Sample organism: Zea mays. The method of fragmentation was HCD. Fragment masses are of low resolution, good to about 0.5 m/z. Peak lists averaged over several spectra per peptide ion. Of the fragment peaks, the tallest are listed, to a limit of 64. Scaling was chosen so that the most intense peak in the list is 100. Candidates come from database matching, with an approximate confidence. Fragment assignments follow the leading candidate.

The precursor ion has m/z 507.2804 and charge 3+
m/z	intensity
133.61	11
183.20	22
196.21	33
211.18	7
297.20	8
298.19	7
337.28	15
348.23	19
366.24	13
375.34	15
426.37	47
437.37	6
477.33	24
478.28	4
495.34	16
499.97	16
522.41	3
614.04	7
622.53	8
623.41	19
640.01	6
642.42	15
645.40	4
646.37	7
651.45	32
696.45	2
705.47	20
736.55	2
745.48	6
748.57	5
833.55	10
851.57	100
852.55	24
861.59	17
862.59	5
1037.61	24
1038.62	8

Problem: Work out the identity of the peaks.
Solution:
375.34  y3
851.57  y7
426.37  y7^2
1037.61  y8
640.01  y10^2
696.45  y11^2
736.55  y6-H2O
833.55  y7-H2O
337.28  b3-H2O
651.45  b5-H2O
748.57  b6-H2O
861.59  b7-H2O
499.97  b8-H2O^2
614.04  b10-H2O^2
852.55  y7+i
1038.62  y8+i

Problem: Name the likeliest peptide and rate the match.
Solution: QLLQWPIHEVEK
Conf.: confident, 99%
Other candidates: -

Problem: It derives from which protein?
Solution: Beta-fructofuranosidase, cell wall isozyme (P49174), residues 372 to 383.

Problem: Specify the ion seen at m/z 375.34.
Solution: Peak m/z 375.34 -> y3: the last 3 residues (VEK), charge 1+.

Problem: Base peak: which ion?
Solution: m/z 851.57 is labelled y7, which refers to the last 7 residues (PIHEVEK), charge 1+.